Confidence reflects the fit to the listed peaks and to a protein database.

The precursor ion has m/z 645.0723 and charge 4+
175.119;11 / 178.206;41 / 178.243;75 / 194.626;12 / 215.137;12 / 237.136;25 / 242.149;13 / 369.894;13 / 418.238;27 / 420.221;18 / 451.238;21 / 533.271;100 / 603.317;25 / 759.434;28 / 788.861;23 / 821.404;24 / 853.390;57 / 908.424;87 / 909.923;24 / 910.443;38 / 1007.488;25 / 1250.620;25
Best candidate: VHDVTAFLDDHPGGDEILLDATAR, probability 90%
Modified residues: none
Formula: C112H173N31O39
Calculated monoisotopic mass: 2576.2507 Da
Error: +3.6 ppm
Bond coverage: 8 of 23
Protein match: Uncharacterized protein (I4F81_012731, A0ACC3CJH5)
Observed mass: 2576.260 Da
Residues whose order the peaks leave open: V1-H2, D3-V4, T5-D15, A21-A23
Fragment ions:
y1: 175.119
y4: 418.238
y5: 533.271
y7: 759.434
b2: 237.136
b4: 451.238
b15^2+: 788.861
b16^2+: 853.390
b17^2+: 909.923

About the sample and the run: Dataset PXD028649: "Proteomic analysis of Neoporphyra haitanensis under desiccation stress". Species of origin: Pyropia haitanensis. Conditions of this sample: material: thalli; treatment: hydrated (control). Proteolysis: trypsin. MS2 spectra: HCD, acquired on Orbitrap Fusion Lumos.